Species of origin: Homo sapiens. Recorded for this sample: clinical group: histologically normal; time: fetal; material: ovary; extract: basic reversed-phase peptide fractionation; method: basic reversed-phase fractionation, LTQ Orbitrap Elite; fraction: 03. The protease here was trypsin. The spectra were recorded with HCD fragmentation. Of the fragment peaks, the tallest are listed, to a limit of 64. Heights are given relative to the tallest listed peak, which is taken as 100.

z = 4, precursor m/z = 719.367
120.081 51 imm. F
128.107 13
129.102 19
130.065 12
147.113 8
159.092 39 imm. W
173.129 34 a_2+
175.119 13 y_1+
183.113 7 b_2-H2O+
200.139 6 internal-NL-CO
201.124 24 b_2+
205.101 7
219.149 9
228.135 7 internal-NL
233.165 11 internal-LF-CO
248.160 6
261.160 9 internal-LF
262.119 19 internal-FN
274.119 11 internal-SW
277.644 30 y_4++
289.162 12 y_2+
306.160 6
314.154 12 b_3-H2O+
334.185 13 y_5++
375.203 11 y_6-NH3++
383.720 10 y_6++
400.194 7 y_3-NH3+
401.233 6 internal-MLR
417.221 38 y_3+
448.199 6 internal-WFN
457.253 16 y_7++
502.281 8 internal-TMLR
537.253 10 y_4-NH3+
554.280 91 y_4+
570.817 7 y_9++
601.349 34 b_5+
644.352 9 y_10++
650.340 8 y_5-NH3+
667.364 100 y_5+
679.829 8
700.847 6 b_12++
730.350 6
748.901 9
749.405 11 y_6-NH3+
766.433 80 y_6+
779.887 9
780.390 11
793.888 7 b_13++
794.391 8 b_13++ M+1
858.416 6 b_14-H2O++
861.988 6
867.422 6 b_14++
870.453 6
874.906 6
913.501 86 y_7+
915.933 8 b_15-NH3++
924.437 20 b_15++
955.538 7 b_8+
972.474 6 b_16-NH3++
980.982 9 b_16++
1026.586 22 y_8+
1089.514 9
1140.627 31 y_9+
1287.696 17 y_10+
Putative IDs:
* VTMLRPKEDENSWFNLFVIHQNR via the M+1 peak - 0.90
PTMs: none | Formula: C129H197N37O36S | Calculated monoisotopic mass: 2872.4443 Da | Explained intensity: 87% | Backbone bonds with an ion: 14 of 22 | Protein match: Double-strand break repair protein MRE11 (MRE11, P49959) | Organism: Homo sapiens | Observed mass: 2873.439 Da (M+1 peak)